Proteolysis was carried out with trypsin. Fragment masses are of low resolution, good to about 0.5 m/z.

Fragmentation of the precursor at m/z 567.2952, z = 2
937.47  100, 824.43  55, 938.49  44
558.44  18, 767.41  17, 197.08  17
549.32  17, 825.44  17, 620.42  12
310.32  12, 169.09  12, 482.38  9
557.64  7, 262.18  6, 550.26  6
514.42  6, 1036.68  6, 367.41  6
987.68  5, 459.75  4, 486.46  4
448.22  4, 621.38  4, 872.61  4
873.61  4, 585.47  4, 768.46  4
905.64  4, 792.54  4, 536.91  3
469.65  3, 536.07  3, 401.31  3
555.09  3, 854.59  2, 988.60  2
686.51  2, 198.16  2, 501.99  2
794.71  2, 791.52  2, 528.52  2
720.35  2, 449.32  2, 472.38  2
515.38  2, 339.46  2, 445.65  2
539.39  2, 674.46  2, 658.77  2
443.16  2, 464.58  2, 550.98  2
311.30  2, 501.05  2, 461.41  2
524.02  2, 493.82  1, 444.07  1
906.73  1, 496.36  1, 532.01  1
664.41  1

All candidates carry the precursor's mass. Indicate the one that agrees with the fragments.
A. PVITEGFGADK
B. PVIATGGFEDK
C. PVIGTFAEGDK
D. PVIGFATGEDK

D, that is, PVIGFATGEDK. Count of matched b and y ions: 10 for A, 11 for B, 13 for C and 17 for D.

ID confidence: confident
Peak identities: 937.47 [y9], 824.43 [y8], 938.49 [y9 13C], 558.44 [p-H2O++], 767.41 [y7], 197.08 [b2], 549.32 [y5], 825.44 [y8 13C], 620.42 [y6], 310.32 [b3], 169.09 [a2], 262.18 [y2], 550.26 [y5 13C], 514.42 [b5], 1036.68 [y10], 367.41 [b4], 987.68 [b10], 486.46 [a5], 448.22 [y4], 621.38 [y6 13C], 872.61 [b9], 585.47 [b6], 768.46 [y7 13C], 854.59 [b9-H2O], 988.60 [b10 13C], 686.51 [b7], 515.38 [b5 13C]